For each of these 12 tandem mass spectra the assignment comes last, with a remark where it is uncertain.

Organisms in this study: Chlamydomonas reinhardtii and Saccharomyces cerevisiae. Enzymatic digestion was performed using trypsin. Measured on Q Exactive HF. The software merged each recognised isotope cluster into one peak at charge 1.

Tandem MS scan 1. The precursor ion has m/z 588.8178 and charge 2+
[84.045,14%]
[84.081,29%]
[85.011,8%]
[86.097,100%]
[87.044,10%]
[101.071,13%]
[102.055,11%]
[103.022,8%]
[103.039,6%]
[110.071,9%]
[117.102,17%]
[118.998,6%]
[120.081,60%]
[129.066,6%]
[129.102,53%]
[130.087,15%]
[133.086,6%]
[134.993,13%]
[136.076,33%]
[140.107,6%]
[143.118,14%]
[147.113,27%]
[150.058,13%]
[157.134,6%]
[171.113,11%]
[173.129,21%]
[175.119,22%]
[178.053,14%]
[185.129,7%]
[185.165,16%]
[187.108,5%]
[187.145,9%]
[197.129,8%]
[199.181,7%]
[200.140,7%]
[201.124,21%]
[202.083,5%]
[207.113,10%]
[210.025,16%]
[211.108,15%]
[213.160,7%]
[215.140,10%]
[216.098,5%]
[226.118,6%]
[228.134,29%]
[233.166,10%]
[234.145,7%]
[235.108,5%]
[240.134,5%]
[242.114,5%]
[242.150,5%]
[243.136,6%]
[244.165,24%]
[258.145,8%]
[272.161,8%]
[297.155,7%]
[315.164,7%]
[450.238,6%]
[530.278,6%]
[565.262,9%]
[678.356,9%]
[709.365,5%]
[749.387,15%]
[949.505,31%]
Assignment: VQSLALDCLSK - 99%
Assigned peaks:
imm(Q-NH3): 84.045
imm(K-NH3): 84.081
imm(L/I): 86.097
imm(Q): 101.071
y1-H2O: 129.102
y1-NH3: 130.087
y1: 147.113
a2: 200.140
b2-NH3: 211.108
b2: 228.134
y2: 234.145
internal-SLA: 272.161
b3-H2O: 297.155
b3: 315.164
y4: 450.238
y10-H2O++: 530.278
y5: 565.262
y6: 678.356
y7: 749.387
y9: 949.505

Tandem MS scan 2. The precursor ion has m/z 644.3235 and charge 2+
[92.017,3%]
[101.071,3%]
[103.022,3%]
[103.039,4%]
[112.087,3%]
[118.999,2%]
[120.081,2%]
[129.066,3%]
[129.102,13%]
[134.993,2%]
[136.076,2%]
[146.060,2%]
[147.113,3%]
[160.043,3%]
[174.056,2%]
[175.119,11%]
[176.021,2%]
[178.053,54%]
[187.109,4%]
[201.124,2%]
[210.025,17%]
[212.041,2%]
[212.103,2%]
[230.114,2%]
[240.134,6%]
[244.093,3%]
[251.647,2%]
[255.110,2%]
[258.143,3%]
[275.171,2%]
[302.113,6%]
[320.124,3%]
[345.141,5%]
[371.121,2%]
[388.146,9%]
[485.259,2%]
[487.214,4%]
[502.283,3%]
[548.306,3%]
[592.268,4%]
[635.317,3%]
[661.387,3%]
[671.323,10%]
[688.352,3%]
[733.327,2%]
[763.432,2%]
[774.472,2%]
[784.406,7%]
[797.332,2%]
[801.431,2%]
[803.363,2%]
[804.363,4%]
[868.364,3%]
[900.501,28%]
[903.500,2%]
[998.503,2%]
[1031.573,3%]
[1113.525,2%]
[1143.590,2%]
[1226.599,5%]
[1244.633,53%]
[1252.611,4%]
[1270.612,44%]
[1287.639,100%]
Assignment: [Carbamyl]-TQDVLGENGRR - 90%
Assigned peaks:
imm(Q): 101.071
imm(R-NH3): 112.087
y1: 175.119
b2-H2O: 255.110
b3-NH3: 371.121
b3: 388.146
y4-NH3: 485.259
b4: 487.214
y4: 502.283
p-H2O++: 635.317
y6-NH3: 671.323
y6: 688.352
y7-NH3: 784.406
y7: 801.431
y8: 900.501
y9-NH3: 998.503
b10: 1113.525
y10: 1143.590
p: 1287.639

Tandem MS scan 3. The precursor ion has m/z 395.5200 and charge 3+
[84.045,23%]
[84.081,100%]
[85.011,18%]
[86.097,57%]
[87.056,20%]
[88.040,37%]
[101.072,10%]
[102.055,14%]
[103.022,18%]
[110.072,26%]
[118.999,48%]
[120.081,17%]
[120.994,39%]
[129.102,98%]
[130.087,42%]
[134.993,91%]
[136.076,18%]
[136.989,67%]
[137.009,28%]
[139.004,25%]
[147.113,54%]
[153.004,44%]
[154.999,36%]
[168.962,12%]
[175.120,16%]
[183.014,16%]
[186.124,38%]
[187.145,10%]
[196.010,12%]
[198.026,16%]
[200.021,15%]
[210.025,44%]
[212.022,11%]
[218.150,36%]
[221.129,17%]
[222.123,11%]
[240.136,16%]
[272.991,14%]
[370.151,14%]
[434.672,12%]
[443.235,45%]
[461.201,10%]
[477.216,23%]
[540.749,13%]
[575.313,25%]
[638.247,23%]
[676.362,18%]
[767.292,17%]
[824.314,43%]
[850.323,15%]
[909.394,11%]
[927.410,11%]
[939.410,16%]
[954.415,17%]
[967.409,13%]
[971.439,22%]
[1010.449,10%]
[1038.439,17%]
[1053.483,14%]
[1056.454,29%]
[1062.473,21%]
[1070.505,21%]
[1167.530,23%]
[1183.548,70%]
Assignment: NVKEEETVAK with a calcium ion in place of two protons (+37.947 Da) (unlocalised) - 90%
Assigned peaks:
imm(E-H2O): 84.045
imm(K-NH3): 84.081
a1: 87.056
imm(E): 102.055
y1-H2O: 129.102
y1-NH3: 130.087
y1: 147.113
a2: 186.124
y2: 218.150
b7++: 434.672
y8-H2O++: 477.216
b5: 638.247
y6: 676.362
b6: 767.292
b7-H2O: 850.323
a8: 939.410
y8-NH3: 954.415
b8: 967.409
y8: 971.439
a9: 1010.449
b9: 1038.439
y9-NH3: 1053.483
y9: 1070.505

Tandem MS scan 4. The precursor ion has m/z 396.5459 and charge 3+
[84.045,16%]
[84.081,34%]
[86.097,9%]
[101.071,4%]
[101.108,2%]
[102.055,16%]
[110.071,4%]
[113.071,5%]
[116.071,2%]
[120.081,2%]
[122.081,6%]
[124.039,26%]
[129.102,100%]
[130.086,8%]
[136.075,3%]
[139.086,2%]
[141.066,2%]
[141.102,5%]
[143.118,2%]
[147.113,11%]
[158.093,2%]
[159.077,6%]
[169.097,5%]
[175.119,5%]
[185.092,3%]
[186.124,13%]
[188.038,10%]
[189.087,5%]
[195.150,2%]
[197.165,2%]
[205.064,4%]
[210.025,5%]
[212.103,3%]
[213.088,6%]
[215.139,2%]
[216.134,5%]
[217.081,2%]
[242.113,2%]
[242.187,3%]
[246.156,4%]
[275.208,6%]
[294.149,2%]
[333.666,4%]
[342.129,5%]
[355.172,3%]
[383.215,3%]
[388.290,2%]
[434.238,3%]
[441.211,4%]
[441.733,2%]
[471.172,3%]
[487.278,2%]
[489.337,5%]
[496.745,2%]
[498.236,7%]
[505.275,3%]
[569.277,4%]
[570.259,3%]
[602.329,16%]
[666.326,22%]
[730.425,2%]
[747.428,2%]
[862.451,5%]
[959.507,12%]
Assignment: [Carbamyl]-GKPDEETLKK - 85%
Assigned peaks:
imm(E-H2O): 84.045
imm(K-NH3): 84.081
imm(L/I): 86.097
imm(K): 101.108
imm(E): 102.055
y1-H2O: 129.102
y1-NH3: 130.086
y1: 147.113
b2-NH3: 212.103
y2: 275.208
y3: 388.290
b4: 441.211
y4: 489.337
b5: 570.259
y6: 747.428
y7: 862.451
y8: 959.507

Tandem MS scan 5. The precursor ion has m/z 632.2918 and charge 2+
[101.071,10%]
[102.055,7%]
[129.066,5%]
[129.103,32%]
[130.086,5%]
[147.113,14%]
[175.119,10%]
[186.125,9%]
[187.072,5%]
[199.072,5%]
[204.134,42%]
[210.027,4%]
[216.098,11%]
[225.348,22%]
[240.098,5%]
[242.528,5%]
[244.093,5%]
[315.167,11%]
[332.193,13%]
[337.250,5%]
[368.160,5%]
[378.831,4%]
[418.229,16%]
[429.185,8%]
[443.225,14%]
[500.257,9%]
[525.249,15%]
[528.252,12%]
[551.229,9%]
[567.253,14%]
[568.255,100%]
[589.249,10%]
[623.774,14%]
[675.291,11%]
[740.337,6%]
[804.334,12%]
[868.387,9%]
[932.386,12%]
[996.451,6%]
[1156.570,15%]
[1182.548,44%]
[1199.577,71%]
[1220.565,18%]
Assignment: [Carbamyl]-NRDVM[Oxidation]EQQGK - 85%
Assigned peaks:
imm(Q): 101.071
imm(E): 102.055
y1-H2O: 129.103
y1-NH3: 130.086
y1: 147.113
y2-H2O: 186.125
y2: 204.134
y3-NH3: 315.167
y3: 332.193
b3: 429.185
y4-NH3: 443.225
a4: 500.257
b4: 528.252
p-NH3++: 623.774
b5: 675.291
b6-CH4SO: 740.337
b6: 804.334
b7-CH4SO: 868.387
b7: 932.386
b8-CH4SO: 996.451

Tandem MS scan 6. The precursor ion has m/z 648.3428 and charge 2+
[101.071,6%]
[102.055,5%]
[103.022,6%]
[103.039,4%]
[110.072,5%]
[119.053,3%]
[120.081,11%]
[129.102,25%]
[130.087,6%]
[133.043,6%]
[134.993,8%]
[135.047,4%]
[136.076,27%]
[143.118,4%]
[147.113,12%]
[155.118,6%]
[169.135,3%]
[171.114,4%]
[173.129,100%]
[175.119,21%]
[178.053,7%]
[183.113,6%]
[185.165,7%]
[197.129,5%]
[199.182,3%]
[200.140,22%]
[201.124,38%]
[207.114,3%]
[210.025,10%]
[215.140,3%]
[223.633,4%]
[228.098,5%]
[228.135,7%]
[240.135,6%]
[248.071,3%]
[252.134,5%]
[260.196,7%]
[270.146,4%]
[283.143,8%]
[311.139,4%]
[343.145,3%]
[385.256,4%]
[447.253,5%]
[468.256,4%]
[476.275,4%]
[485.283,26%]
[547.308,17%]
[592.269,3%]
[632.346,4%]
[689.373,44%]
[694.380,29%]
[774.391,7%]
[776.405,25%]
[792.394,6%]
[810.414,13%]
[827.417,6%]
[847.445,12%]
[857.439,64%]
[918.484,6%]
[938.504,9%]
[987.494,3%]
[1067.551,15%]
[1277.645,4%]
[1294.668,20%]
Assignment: NIEKDYFPLR via the M+1 peak - 60%
Assigned peaks:
imm(E): 102.055
imm(F): 120.081
imm(Y): 136.076
y1: 175.119
a2: 200.140
b2: 228.135
y3: 385.256
y6: 810.414
y7: 938.504
y8: 1067.551

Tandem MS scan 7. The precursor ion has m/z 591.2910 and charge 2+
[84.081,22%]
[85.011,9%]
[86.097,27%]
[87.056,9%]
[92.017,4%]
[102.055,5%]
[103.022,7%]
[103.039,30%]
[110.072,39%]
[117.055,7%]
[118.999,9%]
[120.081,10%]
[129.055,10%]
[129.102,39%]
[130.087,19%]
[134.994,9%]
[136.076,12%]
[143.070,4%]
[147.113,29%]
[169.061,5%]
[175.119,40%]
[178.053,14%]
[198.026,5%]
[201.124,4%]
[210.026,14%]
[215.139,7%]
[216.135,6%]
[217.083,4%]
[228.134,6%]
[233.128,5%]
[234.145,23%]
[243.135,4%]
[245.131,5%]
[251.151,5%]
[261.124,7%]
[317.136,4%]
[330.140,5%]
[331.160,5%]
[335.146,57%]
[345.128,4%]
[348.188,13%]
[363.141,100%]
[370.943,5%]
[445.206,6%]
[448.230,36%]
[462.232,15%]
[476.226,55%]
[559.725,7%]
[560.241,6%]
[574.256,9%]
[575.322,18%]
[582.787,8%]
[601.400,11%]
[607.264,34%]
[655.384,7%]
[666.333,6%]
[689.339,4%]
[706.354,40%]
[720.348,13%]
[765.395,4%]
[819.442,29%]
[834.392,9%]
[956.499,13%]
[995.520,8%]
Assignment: AN[Ammonia-loss]GHLMLNNSK - 75%
Assigned peaks:
imm(K-NH3): 84.081
imm(L/I): 86.097
imm(N): 87.056
imm(H): 110.072
y1-H2O: 129.102
y1-NH3: 130.087
y1: 147.113
b2: 169.061
y2-H2O: 216.135
internal-LN: 228.134
y2: 234.145
internal-LM: 245.131
internal-HL: 251.151
y3-NH3: 331.160
a4: 335.146
b4-H2O: 345.128
y3: 348.188
b4: 363.141
y4-NH3: 445.206
a5: 448.230
y4: 462.232
b5: 476.226
b6: 607.264
y6: 706.354
b7: 720.348
y7: 819.442
b8: 834.392
y8: 956.499
y9-H2O: 995.520

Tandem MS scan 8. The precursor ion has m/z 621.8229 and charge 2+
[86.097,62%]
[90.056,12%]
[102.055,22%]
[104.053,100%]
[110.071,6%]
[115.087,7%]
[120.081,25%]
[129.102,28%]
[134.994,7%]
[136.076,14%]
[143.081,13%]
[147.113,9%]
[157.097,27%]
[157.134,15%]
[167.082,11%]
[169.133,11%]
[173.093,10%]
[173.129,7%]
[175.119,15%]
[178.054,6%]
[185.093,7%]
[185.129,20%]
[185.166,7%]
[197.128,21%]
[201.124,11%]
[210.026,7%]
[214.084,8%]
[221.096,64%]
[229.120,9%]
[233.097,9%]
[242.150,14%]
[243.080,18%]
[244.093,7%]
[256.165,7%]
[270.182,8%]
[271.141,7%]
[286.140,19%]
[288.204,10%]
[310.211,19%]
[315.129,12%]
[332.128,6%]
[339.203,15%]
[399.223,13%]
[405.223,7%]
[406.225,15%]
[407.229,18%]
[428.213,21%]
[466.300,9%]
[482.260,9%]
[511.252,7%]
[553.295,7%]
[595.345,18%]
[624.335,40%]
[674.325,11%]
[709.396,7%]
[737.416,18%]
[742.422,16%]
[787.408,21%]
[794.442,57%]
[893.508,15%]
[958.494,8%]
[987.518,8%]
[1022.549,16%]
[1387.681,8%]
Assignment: LAGADPVLGVEMA - 99%
Assigned peaks:
imm(L/I): 86.097
y1: 90.056
imm(E): 102.055
imm(M): 104.053
internal-GV-CO: 129.102
internal-GV: 157.097
a2: 157.134
internal-PV-CO: 169.133
b2: 185.129
internal-PV: 197.128
internal-VE-CO: 201.124
y2: 221.096
internal-VE: 229.120
b3: 242.150
internal-GAD: 244.093
internal-VLG: 270.182
internal-GVE: 286.140
internal-PVL: 310.211
internal-AGAD: 315.129
y3-H2O: 332.128
internal-LGVE: 399.223
b5: 428.213
internal-PVLGV: 466.300
internal-PVLGVE: 595.345
b7: 624.335
b8: 737.416
b9: 794.442
b10: 893.508
b11: 1022.549

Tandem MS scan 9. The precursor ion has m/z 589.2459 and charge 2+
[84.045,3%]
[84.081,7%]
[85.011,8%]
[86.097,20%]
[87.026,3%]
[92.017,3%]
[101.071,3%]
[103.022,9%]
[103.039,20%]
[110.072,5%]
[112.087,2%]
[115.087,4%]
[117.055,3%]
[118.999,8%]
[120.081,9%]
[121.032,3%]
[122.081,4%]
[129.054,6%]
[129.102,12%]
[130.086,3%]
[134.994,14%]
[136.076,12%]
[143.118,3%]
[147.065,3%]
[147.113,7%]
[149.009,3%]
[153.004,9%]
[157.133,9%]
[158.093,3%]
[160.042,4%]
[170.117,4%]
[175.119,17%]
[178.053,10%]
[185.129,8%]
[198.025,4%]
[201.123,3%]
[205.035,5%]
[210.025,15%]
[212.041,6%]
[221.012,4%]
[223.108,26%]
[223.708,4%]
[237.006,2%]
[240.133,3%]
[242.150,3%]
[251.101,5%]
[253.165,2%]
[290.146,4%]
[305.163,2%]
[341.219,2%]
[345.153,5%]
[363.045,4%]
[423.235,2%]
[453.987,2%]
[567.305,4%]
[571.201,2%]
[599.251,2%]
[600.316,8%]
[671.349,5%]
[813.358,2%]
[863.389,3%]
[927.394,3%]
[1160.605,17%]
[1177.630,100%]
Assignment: SYNDVM[Oxidation]SW[Dioxidation]K - 40%
Assigned peaks:
imm(K-NH3): 84.081
y1-H2O: 129.102
y1-NH3: 130.086
imm(Y): 136.076
y1: 147.113
a2: 223.108
b2: 251.101
y4: 599.251
y6: 813.358
y7-CH4SO: 863.389
y7: 927.394

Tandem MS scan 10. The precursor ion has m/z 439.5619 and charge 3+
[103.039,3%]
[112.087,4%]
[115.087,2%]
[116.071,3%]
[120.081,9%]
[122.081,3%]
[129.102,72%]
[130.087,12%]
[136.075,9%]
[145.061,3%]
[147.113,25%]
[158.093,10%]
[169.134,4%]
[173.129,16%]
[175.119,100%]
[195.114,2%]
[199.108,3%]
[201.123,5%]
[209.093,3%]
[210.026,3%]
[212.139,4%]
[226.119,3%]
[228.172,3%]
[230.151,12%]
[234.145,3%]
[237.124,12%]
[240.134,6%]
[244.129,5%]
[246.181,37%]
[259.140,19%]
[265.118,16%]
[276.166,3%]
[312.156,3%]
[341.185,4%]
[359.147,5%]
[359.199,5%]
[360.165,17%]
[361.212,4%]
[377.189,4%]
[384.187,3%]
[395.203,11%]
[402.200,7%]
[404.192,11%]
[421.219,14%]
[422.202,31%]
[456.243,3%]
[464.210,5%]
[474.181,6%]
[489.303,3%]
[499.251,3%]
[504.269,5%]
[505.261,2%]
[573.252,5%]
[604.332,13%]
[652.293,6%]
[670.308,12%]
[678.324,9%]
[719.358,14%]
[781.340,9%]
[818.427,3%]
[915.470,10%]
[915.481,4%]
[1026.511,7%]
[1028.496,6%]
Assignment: [Carbamyl]-TKEPVDDKDVK - 85%
Assigned peaks:
y1-H2O: 129.102
y1-NH3: 130.087
b1: 145.061
y1: 147.113
y2-H2O: 228.172
y2: 246.181
internal-PVD: 312.156
y3: 361.212
b3-H2O: 384.187
b3: 402.200
internal-DDKD: 474.181
y4: 489.303
b4: 499.251
y5: 604.332
internal-PVDDKD: 670.308
y6: 719.358
y7: 818.427
y8: 915.481
y9-H2O: 1026.511

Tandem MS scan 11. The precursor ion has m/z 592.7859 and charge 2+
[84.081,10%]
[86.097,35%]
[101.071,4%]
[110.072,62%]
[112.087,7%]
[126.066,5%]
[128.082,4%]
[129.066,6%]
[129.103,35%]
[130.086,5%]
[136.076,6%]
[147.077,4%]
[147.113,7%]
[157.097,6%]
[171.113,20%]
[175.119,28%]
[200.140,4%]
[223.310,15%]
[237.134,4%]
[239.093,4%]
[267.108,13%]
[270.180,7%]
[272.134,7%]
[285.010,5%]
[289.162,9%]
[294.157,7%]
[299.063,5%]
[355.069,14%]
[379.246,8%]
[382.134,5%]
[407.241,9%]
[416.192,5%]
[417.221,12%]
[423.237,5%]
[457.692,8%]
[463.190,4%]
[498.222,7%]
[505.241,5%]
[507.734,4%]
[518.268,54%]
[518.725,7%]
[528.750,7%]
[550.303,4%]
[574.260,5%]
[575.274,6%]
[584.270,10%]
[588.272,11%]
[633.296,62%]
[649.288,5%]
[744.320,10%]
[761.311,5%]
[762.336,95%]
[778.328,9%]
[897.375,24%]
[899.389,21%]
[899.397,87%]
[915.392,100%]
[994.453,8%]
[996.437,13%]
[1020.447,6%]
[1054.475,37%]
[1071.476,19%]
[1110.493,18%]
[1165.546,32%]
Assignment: LGVH[Oxidation]EDTQNR - 75%
Assigned peaks:
imm(L/I): 86.097
imm(Q): 101.071
imm(H): 110.072
imm(R-NH3): 112.087
internal-GV-CO: 129.103
internal-GV: 157.097
b2: 171.113
y1: 175.119
b3: 270.180
y2-NH3: 272.134
y2: 289.162
y3: 417.221
b4: 423.237
y8++: 507.734
y4: 518.268
p-NH3++: 584.270
y5: 633.296
b6-H2O: 649.288
y6-H2O: 744.320
y6: 762.336
y7-H2O: 897.375
y7: 915.392
y9: 1071.476

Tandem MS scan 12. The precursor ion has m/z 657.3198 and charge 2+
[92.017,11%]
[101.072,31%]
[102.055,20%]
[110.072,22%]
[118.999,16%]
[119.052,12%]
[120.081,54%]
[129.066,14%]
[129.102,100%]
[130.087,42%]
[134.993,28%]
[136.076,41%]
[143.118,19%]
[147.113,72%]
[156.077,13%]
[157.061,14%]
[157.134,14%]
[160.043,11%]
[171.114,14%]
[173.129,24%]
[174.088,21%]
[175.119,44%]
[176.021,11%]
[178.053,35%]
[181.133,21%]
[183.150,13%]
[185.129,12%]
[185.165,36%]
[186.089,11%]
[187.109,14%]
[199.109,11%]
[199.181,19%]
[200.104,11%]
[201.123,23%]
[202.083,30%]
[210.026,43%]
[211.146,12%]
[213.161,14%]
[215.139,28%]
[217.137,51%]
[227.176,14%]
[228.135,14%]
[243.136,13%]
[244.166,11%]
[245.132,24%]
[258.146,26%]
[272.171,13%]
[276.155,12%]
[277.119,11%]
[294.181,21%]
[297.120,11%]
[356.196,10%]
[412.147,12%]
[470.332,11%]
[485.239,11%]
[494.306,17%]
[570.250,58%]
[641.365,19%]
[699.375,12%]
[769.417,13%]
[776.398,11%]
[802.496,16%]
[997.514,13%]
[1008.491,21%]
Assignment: NSNGGNGAFSLFK via the M+1 peak - 99%
Assigned peaks:
imm(F): 120.081
y1-H2O: 129.102
y1-NH3: 130.087
y1: 147.113
a2: 174.088
b2: 202.083
y2: 294.181
y4: 494.306
y5: 641.365
y7: 769.417
y10: 997.514